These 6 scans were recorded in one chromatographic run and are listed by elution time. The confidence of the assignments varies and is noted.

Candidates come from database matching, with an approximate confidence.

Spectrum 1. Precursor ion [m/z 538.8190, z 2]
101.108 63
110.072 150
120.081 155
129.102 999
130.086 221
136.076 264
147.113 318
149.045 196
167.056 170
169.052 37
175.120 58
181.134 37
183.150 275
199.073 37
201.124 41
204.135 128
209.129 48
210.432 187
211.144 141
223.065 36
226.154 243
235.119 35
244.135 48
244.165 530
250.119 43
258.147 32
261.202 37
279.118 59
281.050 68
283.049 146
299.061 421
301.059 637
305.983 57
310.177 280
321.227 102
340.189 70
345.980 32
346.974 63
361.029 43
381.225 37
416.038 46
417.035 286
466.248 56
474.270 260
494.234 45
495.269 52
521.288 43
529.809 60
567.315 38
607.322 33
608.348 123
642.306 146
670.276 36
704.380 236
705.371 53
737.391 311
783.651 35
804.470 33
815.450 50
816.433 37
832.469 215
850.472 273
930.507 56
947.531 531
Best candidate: KPIEINHPK with an M+1 precursor
Certainty: 99%
Could also be: none
Molecular formula: C49H82N14O13
Intensity explained: 50%
From protein: Succinyl-CoA:coenzyme A transferase (cat1, Q185L6)
Protein's organism: Clostridioides difficile
Observed mass: 1075.623 Da (M+1 peak)
Annotation: 101.108: a1, 110.072: immonium H, 129.102: y1-H2O, 130.086: y1-NH3, 147.113: y1, 209.129: b2-NH3, 226.154: b2, 244.165: y2, 321.227: b3-H2O, 340.189: internal-PIE, 381.225: y3, 474.270: y8++, 494.234: internal-EINH, 495.269: y4, 529.809: precursor-NH3++, 567.315: internal-PIEIN, 608.348: y5, 737.391: y6, 804.470: a7, 815.450: b7-NH3, 832.469: b7, 850.472: y7, 930.507: y8-NH3, 947.531: y8

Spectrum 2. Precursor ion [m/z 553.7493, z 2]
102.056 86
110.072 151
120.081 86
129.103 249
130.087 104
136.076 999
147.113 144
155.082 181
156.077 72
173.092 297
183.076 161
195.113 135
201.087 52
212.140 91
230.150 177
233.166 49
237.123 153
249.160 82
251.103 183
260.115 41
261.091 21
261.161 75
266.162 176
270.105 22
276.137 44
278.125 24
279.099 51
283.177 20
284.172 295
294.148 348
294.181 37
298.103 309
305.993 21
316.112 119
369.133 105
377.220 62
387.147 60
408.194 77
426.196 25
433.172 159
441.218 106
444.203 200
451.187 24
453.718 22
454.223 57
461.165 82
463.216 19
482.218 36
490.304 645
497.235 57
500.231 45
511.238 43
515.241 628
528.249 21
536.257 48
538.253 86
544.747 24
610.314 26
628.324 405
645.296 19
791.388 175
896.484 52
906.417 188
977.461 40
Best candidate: EADYIAC[Carbamidomethyl]HK
Certainty: 99%
Could also be: none
Molecular formula: C47H71N13O16S
Intensity explained: 61%
From protein: Pyruvate:ferredoxin oxidoreductase (pfo, Q183B6)
Protein's organism: Clostridioides difficile
Observed mass: 1105.484 Da
Annotation: 102.056: a1, 110.072: immonium H, 129.103: y1-H2O, 130.087: y1-NH3, 136.076: immonium Y, 147.113: y1, 173.092: a2, 183.076: b2-H2O, 201.087: b2, 251.103: internal-DY-CO, 266.162: y2-H2O, 279.099: internal-DY, 284.172: y2, 298.103: b3-H2O, 316.112: b3, 369.133: internal-AC[Carbamidomethyl]H, 444.203: y3, 461.165: b4-H2O, 482.218: internal-IAC[Carbamidomethyl]H, 515.241: y4, 544.747: precursor-H2O++, 628.324: y5, 791.388: y6, 906.417: y7, 977.461: y8

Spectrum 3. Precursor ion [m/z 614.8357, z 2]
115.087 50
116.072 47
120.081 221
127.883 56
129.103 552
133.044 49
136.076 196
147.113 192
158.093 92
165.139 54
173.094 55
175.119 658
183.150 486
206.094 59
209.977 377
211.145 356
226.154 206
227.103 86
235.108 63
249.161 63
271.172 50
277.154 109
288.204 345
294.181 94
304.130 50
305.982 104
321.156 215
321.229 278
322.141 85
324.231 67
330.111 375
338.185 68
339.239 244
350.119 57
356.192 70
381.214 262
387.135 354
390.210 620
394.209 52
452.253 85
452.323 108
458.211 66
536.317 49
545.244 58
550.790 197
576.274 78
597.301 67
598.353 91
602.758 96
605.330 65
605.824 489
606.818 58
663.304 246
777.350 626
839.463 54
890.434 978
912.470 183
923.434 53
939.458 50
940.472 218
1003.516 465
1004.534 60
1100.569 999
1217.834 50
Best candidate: KPIINSADAGSR
Certainty: 99%
Could also be: none
Molecular formula: C51H89N17O18
Intensity explained: 52%
From protein: Bifunctional carbon monoxide dehydrogenase/acetyl-CoA synthase, methyltransferase subunit (CD630_07270, Q189S6)
Protein's organism: Clostridioides difficile
Observed mass: 1227.657 Da
Annotation: 158.093: y1-NH3, 175.119: y1, 183.150: internal-PI-CO, 211.145: internal-PI, 226.154: b2, 321.229: b3-H2O, 339.239: b3, 390.210: y4, 452.323: b4, 550.790: y11++, 576.274: y6, 663.304: y7, 777.350: y8, 839.463: b8, 890.434: y9, 1003.516: y10, 1100.569: y11

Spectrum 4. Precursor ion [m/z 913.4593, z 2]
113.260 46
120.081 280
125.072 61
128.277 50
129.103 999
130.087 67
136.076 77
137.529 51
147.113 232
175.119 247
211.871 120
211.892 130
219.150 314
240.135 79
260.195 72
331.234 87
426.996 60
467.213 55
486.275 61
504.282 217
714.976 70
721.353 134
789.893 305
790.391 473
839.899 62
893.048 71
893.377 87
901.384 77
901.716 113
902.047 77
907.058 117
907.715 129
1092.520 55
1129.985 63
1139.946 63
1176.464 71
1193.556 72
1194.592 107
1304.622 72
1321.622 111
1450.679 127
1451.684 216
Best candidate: FVKEQTEEIC[Carbamidomethyl]TEAIK with an M+1 precursor
Certainty: 99%
Could also be: none
Molecular formula: C79H129N19O28S
Intensity explained: 66%
From protein: DUF4116 domain-containing protein (CD630_08090, Q18A04)
Protein's organism: Clostridioides difficile
Observed mass: 1824.904 Da (M+1 peak)
Annotation: 120.081: immonium F, 129.103: y1-H2O, 130.087: y1-NH3, 147.113: y1, 219.150: a2, 260.195: y2, 331.234: y3, 486.275: b4-H2O, 504.282: b4, 721.353: y6, 789.893: y13++, 790.391: y13++ 13C, 839.899: b14++, 1092.520: y9, 1193.556: y10, 1304.622: y11-NH3, 1321.622: y11, 1450.679: y12, 1451.684: y12 13C

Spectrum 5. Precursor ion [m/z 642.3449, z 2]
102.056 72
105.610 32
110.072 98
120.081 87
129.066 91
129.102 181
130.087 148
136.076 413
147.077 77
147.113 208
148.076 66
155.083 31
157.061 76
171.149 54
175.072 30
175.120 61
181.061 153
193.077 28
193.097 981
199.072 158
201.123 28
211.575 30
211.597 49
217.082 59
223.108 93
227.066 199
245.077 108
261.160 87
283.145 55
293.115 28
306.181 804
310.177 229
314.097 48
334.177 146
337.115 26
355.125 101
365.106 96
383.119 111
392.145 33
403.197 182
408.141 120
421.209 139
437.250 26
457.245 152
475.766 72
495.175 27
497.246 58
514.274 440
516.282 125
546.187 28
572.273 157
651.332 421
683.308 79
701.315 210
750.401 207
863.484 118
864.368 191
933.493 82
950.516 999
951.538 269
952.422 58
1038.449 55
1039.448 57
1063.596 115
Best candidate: [Carbamidomethyl]-YISLVHPQNR
Certainty: 80%
Could also be: none
Observed mass: 1282.675 Da
Annotation: 110.072: immonium H, 136.076: immonium Y, 175.120: y1, 193.097: a1, 201.123: internal-IS, 306.181: a2, 334.177: b2, 403.197: b3-H2O, 421.209: b3, 437.250: internal-SLVH, 475.766: y8++, 497.246: y4-NH3, 514.274: y4, 516.282: b4-H2O, 651.332: y5, 750.401: y6, 863.484: y7, 933.493: y8-NH3, 950.516: y8, 1063.596: y9

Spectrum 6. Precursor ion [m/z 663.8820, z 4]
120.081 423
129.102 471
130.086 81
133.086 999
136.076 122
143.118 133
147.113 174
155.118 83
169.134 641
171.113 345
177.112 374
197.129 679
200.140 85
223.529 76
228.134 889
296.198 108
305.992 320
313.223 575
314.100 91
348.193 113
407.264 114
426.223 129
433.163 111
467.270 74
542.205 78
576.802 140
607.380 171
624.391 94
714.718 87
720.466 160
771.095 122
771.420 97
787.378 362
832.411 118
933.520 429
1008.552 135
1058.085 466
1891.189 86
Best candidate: IGGLPVVDSENRVVGIISETDILKK with an M+1 precursor
Certainty: 90%
Could also be: none
Molecular formula: C117H203N31O38
Intensity explained: 36%
From protein: Uncharacterized CBS domain protein (CD630_34650, Q180W2)
Protein's organism: Clostridioides difficile
Observed mass: 2651.499 Da (M+1 peak)
Annotation: 129.102: y1-H2O, 130.086: y1-NH3, 143.118: a2, 147.113: y1, 171.113: b2, 200.140: a3, 228.134: b3, 296.198: internal-PVV, 467.270: y8++, 771.095: y21+++, 933.520: y8, 1008.552: y18++, 1058.085: y19++

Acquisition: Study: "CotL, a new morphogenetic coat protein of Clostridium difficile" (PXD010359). Species sampled: Clostridioides difficile 630. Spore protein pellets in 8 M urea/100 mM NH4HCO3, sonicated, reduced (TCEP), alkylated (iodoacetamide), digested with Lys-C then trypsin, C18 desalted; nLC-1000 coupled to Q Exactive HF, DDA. Sample conditions: strain: 630; material: spores; extract: total spore proteins, urea 8 M. Proteins were subjected to digestion with trypsin. Tandem mass spectra were obtained on Q Exactive HF by means of HCD fragmentation.